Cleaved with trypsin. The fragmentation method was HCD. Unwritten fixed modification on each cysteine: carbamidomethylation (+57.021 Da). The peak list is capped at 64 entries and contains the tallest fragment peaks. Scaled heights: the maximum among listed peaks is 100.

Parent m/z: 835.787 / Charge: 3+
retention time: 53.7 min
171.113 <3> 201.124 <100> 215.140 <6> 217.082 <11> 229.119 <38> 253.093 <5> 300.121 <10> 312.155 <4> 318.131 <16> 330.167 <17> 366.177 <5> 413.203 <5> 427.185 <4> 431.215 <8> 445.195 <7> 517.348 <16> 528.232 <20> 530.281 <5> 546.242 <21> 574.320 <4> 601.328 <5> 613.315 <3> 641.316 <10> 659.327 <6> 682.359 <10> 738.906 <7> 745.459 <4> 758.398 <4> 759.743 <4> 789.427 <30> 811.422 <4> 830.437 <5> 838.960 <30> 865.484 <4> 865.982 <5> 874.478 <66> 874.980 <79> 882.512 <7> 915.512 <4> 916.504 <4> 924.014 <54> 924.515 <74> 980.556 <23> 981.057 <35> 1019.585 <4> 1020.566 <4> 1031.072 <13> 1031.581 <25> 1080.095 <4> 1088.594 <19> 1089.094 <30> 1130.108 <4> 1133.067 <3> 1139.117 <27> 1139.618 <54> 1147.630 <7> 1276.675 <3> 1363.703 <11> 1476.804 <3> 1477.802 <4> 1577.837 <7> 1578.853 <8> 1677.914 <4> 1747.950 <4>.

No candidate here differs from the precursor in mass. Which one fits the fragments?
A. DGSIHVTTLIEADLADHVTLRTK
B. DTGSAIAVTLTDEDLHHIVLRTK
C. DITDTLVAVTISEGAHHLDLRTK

(C)
The b and y ion matches total 1 for A, 3 for B and 27 for C.

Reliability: 90%
Peak identities: 517.348 [y4], 745.459 [y6], 882.512 [y7], 1019.585 [y8], 1147.630 [y10], 574.320 [y10++], 1276.675 [y11], 1363.703 [y12], 682.359 [y12++], 1476.804 [y13], 738.906 [y13++], 1577.837 [y14], 789.427 [y14++], 838.960 [y15++], 1747.950 [y16], 874.478 [y16++], 924.014 [y17++], 980.556 [y18++], 1031.072 [y19++], 1088.594 [y20++], 1139.117 [y21++], 759.743 [y21+++], 229.119 [b2], 330.167 [b3], 445.195 [b4], 546.242 [b5], 659.327 [b6], 758.398 [b7], 865.484 [y7-NH3], 830.437 [y15-NH3++], 1130.108 [y21-H2O++], 312.155 [b3-H2O], 427.185 [b4-H2O], 528.232 [b5-H2O], 641.316 [b6-H2O], 811.422 [b8-H2O], 201.124 [a2], 171.113 [internal VA], 215.140 [internal IT], 217.082 [internal TD], 300.121 [internal TDT-H2O], 318.131 [internal TDT], 366.177 [internal HLD], 431.215 [internal ITDT], 874.980 [y16++ iso1], 924.515 [y17++ iso1], 981.057 [y18++ iso1], 1031.581 [y19++ iso1], 1089.094 [y20++ iso1], 1139.618 [y21++ iso1], 1477.802 [y13 iso1], 1578.853 [y14 iso1]